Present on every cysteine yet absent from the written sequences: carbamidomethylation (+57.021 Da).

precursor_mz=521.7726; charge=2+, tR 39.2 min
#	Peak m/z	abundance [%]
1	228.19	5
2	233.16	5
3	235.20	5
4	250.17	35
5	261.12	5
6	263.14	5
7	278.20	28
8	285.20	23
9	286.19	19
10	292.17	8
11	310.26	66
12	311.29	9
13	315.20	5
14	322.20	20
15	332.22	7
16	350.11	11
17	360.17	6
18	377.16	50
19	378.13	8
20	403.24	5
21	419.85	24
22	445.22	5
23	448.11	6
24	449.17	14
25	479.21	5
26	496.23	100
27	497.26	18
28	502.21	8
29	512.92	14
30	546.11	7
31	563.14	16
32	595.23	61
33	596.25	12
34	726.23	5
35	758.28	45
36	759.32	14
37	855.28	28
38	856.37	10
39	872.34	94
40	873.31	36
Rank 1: GLNYVWYK [almost certain, 99%]
Modifications: none
Molecular formula: C52H71N11O12
Monoisotopic mass: 1041.5284 Da
Backbone bonds with an ion: 5 of 7
Source protein: Oligopeptide-binding protein AppA (appA, P42061)
Residues the ladder does not order: G1-L2, Y7-K8
Annotated peaks: {"310.26": "y2", "496.23": "y3", "595.23": "y4", "758.28": "y5", "872.34": "y6", "285.20": "b3", "448.11": "b4", "292.17": "y2-H2O", "479.21": "y3-NH3", "855.28": "y6-NH3", "512.92": "p-H2O²⁺", "497.26": "y3 iso1", "596.25": "y4 iso1", "759.32": "y5 iso1", "856.37": "y6-NH3 iso1", "873.31": "y6 iso1"}

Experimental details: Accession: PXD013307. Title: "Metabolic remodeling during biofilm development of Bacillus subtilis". Species sampled: Bacillus subtilis subsp. subtilis NCIB 3610 = ATCC 6051 = DSM 10. Digestion protease: trypsin. The spectra were recorded with HCD fragmentation. The fragment scans are low resolution (about ±0.5 m/z).